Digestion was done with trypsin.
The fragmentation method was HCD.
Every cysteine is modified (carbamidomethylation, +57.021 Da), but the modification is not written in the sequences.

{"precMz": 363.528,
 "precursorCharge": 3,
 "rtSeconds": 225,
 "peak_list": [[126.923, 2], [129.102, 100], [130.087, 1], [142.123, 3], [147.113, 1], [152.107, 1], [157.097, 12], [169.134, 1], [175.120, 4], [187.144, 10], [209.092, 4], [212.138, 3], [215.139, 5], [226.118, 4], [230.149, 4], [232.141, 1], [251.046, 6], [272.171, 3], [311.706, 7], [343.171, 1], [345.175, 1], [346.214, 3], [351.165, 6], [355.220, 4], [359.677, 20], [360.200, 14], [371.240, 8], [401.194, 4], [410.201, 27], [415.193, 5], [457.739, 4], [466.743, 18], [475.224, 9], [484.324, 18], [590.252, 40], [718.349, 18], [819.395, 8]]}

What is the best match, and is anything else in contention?
GVLTKDDQGR (high)

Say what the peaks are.
m/z 129.102: a(2)
m/z 157.097: b(2)
m/z 175.120: y(1)
m/z 187.144: internal LT-CO
m/z 212.138: internal TK-H2O
m/z 215.139: internal LT
m/z 230.149: internal TK
m/z 232.141: y(2)
m/z 343.171: y(3)-NH3
m/z 345.175: internal TKD
m/z 351.165: y(6)-NH3++
m/z 359.677: y(6)++
m/z 360.200: y(3)
m/z 401.194: y(7)-H2O++
m/z 410.201: y(7)++
m/z 466.743: y(8)++
m/z 475.224: y(4)
m/z 590.252: y(5)
m/z 718.349: y(6)
m/z 819.395: y(7)

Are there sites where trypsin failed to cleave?
1, after K5.